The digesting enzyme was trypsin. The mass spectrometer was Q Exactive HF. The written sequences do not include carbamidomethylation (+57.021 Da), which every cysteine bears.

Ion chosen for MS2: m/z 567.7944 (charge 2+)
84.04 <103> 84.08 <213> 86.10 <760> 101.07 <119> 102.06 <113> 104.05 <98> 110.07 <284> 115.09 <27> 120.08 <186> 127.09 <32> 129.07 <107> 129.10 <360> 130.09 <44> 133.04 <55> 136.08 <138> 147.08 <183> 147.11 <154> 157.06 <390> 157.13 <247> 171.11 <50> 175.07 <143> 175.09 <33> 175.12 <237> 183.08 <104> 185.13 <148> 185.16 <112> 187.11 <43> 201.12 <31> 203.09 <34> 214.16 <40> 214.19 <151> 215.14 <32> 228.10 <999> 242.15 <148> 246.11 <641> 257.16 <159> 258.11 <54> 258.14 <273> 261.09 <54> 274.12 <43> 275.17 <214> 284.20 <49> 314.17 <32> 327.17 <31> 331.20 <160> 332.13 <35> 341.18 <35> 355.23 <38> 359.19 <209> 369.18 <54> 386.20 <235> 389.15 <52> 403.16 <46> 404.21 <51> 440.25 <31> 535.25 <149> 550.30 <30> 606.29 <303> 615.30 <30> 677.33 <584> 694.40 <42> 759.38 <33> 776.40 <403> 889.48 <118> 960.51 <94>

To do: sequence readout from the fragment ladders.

Converting the precursor at m/z 567.7944 (2+) to neutral mass gives 1133.574 Da.

y series read C-terminus first; origin at water plus a proton (19.018):
y1 147.11: +128.09 = K
y2 275.17: +128.06 = Q
y3 404.21: +129.04 = E
y4 535.25: +131.04 = M
y5 606.29: +71.04 = A
y6 677.33: +71.04 = A
y7 776.40: +99.07 = V
y8 889.48: +113.08 = L/I
y9 960.51: +71.03 = A
From the final y ion to the full peptide (MH+): 174.07 = tentatively S + S

b series, reading in from the N-terminus, initial value a proton (1.007):
b2 175.07: +174.06 = tentatively S + S
b3 246.11: +71.04 = A
b4 359.19: +113.08 = L/I

What the steps support is <174.06>ALVAAMEQK; they leave the rest open. Leu and Ile weigh the same, so both are written L.

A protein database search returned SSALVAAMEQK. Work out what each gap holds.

174.06: SS, 174.064 by calculation
The peptide's calculated mass is 1133.575 Da.

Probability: 0.99
Interpreted peaks: 228.10 b3-H2O; 86.10 L/I immonium; 246.11 b3; 677.33 y6; 776.40 y7; 157.06 b2-H2O; 129.10 y1-H2O; 606.29 y5; 258.14 y2-NH3; 157.13 int AL-CO; 386.20 y3-H2O; 275.17 y2; 84.08 K-NH3 immonium; 359.19 b4; 147.08 a2; 331.20 a4; 257.16 y2-H2O; 147.11 y1; 535.25 y4; 242.15 int VAA; 185.13 int AL; 175.07 b2; 101.07 Q immonium; 889.48 y8; 102.06 E immonium; 84.04 E-H2O immonium; 104.05 M immonium; 960.51 y9; 261.09 int ME; 258.11 int EQ; 389.15 int MEQ; 404.21 y3; 171.11 int VA; 284.20 int ALV; 403.16 int AAME; 130.09 y1-NH3; 274.12 int AAM; 355.23 int ALVA; 332.13 int AME; 341.18 b4-H2O; 203.09 int AM; 175.09 int AM-CO; 759.38 y7-NH3; 440.25 b5-H2O